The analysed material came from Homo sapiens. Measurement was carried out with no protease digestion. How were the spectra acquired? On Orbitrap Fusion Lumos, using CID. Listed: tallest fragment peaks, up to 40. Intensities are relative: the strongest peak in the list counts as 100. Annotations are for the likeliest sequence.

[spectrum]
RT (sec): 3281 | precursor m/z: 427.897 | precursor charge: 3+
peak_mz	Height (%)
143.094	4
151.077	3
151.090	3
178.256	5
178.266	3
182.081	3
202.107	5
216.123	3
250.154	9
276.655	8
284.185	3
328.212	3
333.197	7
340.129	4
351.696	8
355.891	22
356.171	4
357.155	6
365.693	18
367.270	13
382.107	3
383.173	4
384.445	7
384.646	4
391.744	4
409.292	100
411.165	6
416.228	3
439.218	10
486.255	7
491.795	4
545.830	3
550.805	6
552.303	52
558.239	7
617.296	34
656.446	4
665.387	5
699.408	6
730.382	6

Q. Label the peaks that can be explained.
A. y1 at 182.081 | y3 at 439.218 | y4 at 552.303 | y4++ at 276.655 | y5 at 665.387 | y5++ at 333.197 | b4 at 486.255 | b5 at 617.296 | b6 at 730.382 | b6++ at 365.693 | b9++ at 550.805

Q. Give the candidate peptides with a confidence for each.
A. KEIDMLLKEY - very high, 99%

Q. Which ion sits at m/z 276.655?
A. The identity of the m/z 276.655 peak is y4++: the last 4 residues (LKEY), charge 2+.

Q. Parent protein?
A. Programmed cell death protein 4 (PDCD4, Q53EL6), residues 329 to 338.